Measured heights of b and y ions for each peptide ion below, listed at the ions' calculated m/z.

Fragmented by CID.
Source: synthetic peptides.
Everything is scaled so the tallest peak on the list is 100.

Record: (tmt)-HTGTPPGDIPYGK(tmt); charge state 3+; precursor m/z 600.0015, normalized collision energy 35
553.296|100[b9^2] 693.413|57[y4] 347.210|40[y4^2] 496.754|32[b8^2] 1105.584|18[b9] 433.297|14[y2] 586.829|14[y9^2] 626.346|9[b4]
376.276|3[y1] 403.752|3[y5^2] 683.354|3[b11^2] 806.497|2[y5] 992.500|2[b8] 367.229|1[b1] 439.240|1[b7^2] 711.864|1[b12^2]

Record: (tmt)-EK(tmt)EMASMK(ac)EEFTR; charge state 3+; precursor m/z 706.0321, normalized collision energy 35
847.431|100[b10^2] 423.235|92[y3] 782.909|91[b9^2] 718.388|60[b8^2] 971.489|48[b12^2] 982.466|44[y7] 567.815|41[b6^2] 552.278|36[y4]
488.781|34[b4^2] 1069.498|28[y8] 524.299|26[b5^2] 851.426|26[y6] 633.335|25[b7^2] 920.965|24[b11^2] 681.320|20[y5] 879.442|18[y12^2]
1140.535|17[y9] 359.213|13[b1] 1271.576|12[y10] 845.513|7[b3] 1047.591|7[b5] 976.554|6[b4] 358.739|5[b2^2] 1265.663|5[b7]
535.253|4[y8^2] 1134.623|4[b6] 1400.618|4[y11] 276.167|2[y2] 491.737|2[y7^2] 636.292|2[y10^2] 716.471|2[b2] 1435.769|1[b8]

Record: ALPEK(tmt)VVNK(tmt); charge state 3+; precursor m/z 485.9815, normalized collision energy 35
434.279|100[b6^2] 636.408|87[y7^2] 589.387|67[y3] 490.319|47[y2] 376.276|33[y1] 384.744|20[b5^2] 411.224|13[b4] 523.360|13[y5^2]
540.834|13[b8^2] 688.456|13[y4]

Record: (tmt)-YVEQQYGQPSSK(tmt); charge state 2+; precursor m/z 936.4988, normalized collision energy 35
647.393|100[y4] 1225.605|57[b8] 832.473|35[y6] 877.462|30[b5] 621.345|26[b3] 995.536|25[y7] 1040.525|21[b6] 749.403|17[b4]
393.234|16[b1] 492.302|15[b2] 1380.696|13[y10] 1097.547|11[b7] 1251.653|11[y9] 1123.594|10[y8] 1479.764|10[y11] 463.308|9[y2]
376.276|8[y1] 550.340|4[y3] 775.451|4[y5] 1409.690|3[b10] 1496.722|3[b11]

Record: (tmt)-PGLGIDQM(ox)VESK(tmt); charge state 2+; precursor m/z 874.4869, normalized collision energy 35
782.461|100[b6] 463.308|25[y2] 966.513|25[y6] 667.434|12[b5] 1251.645|12[y9]

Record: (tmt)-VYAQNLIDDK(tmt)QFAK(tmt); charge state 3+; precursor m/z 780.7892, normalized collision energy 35
540.352|100[y5^2] 597.866|58[y6^2] 1006.565|40[y13^2] 1146.636|18[b8] 1261.663|16[b9] 376.276|10[y1] 655.379|10[y7^2] 329.239|9[b1]
594.381|9[y3] 722.440|9[y4] 809.964|9[b10^2] 925.033|9[y12^2] 947.527|9[b12^2] 711.922|8[y8^2] 825.485|8[y10^2] 918.525|8[b6]
983.046|8[b13^2] 447.313|7[y2] 805.441|7[b5] 492.302|6[b2] 563.339|6[b3] 691.398|6[b4] 768.464|6[y9^2] 1031.609|6[b7]
873.993|5[b11^2] 889.514|5[y11^2] 1079.698|4[y5] 1194.725|3[y6] 1309.752|2[y7] 1422.836|1[y8]

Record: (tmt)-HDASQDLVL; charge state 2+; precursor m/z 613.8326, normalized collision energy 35
498.751|100[b7^2] 548.285|96[b8^2] 442.209|34[b6^2] 996.495|5[b7] 883.411|2[b6] 231.170|1[y2] 553.293|1[b3] 768.384|1[b5]

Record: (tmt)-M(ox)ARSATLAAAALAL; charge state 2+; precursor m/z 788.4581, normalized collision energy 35
630.850|100[b11^2] 722.911|90[b13^2] 687.392|88[b12^2] 691.376|32[b4] 595.332|26[b10^2] 600.372|8[y7] 559.813|7[b9^2] 1260.693|4[b11]
1047.582|3[b8] 1118.619|3[b9] 524.295|2[b8^2] 976.545|2[b7] 1189.656|2[b10] 713.456|1[y8] 1199.711|1[y13]

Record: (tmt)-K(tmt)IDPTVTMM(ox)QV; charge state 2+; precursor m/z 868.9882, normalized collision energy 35
810.449|100[b10^2] 815.539|90[b3] 746.419|35[b9^2] 922.437|33[y8] 1112.708|27[b6] 672.902|15[b8^2] 1344.796|12[b8] 556.858|9[b6^2]
607.381|9[b7^2] 700.512|9[b2] 1213.756|9[b7] 393.180|7[y3] 587.428|7[b1] 625.268|6[y5] 1013.640|6[b5] 507.323|5[b5^2]
724.337|5[y6] 524.221|4[y4] 825.384|4[y7] 1491.832|4[b9] 1037.464|2[y9]

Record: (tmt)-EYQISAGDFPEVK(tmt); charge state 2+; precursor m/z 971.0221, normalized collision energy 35
1093.536|100[b8] 650.335|49[b3] 850.451|44[b5] 1178.625|44[y9] 1240.605|31[b9] 1020.556|25[y7] 376.276|24[y1] 475.344|21[y2]
921.488|20[b6] 1091.593|15[y8] 1291.710|14[y10] 522.276|13[b2] 359.213|12[b1] 1565.769|12[b12] 1466.700|11[b11] 1582.831|9[y12]
1419.768|6[y11] 604.387|4[y3] 848.508|4[y5] 963.535|4[y6] 978.509|4[b7] 701.440|2[y4]

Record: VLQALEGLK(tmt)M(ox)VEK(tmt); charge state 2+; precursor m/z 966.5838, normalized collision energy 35
917.050|100[y12^2] 1278.786|78[y7] 824.488|44[b8] 376.276|39[y1] 654.382|33[b6] 1556.892|28[b12] 639.896|26[y7^2] 760.960|25[y9^2]
604.387|24[y3] 1328.781|23[b10] 751.422|13[y4] 1520.912|5[y9] 714.428|2[b11^2] 1427.849|2[b11] 664.894|1[b10^2] 704.418|1[y8^2]
796.478|1[y10^2] 860.508|1[y11^2] 1108.680|1[y5] 1221.764|1[y6]

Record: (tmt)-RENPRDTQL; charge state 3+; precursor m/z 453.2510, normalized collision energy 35
499.272|100[b6^2] 549.796|36[b7^2] 613.826|32[b8^2] 361.208|23[y3] 315.182|14[b3^2] 441.759|14[b5^2] 258.161|9[b2^2] 386.271|5[b1]
729.389|5[y6]

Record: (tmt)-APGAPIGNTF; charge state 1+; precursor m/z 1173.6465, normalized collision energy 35
873.446|100[y9] 648.335|23[y6] 526.319|17[b4] 1008.568|11[b9] 736.456|10[b6] 907.520|10[b8] 719.372|4[y7] 455.282|3[b3]
793.477|3[b7] 623.371|2[b5]

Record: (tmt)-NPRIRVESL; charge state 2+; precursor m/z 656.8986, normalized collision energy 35
547.835|100[b7^2] 591.351|100[b8^2] 344.213|29[b1] 433.780|29[b5^2] 483.314|19[b6^2] 485.296|14[y8^2] 969.584|14[y8] 597.367|10[b3]
603.346|10[y5] 716.430|10[y6]